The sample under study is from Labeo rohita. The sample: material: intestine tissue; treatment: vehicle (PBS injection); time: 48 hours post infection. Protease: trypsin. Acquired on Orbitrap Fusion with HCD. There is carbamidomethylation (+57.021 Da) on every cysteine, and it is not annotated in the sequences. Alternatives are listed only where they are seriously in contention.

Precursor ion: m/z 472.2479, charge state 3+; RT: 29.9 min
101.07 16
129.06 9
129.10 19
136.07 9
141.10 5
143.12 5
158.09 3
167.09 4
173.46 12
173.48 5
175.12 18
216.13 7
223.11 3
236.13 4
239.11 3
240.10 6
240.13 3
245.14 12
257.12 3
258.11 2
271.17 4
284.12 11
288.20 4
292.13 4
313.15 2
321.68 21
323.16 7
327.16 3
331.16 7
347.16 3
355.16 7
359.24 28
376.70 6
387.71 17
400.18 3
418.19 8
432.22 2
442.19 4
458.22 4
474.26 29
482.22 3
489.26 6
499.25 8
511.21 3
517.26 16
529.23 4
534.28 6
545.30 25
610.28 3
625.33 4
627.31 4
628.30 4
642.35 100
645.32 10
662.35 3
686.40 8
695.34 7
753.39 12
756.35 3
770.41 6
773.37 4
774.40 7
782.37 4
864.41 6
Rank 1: SKDSVQQPADALR, 99%
Precursor mass error: +0.5 ppm; Protein match: Collagen alpha-3(VI) chain-like protein (ROHU_018803, A0A498NB91); Order not shown by the fragments: S1-K2
Ions assigned: 101.07 immonium Q, 158.09 y1-NH3+, 175.12 y1+, 216.13 b2+, 257.12 int(QQ), 258.11 int(ADA), 271.17 y2-NH3+, 284.12 int(PAD), 288.20 y2+, 313.15 b3-H2O+, 321.68 y6++, 323.16 b6++, 331.16 b3+, 355.16 int(PADA), 359.24 y3+, 376.70 y7-H2O++, 400.18 b4-H2O+, 418.19 b4+, 474.26 y4+, 489.26 a5+, 499.25 b5-H2O+, 517.26 b5+, 545.30 y5+, 625.33 y6-NH3+, 627.31 b6-H2O+, 642.35 y6+, 645.32 b6+, 753.39 y7-NH3+, 756.35 b7-NH3+, 770.41 y7+, 773.37 b7+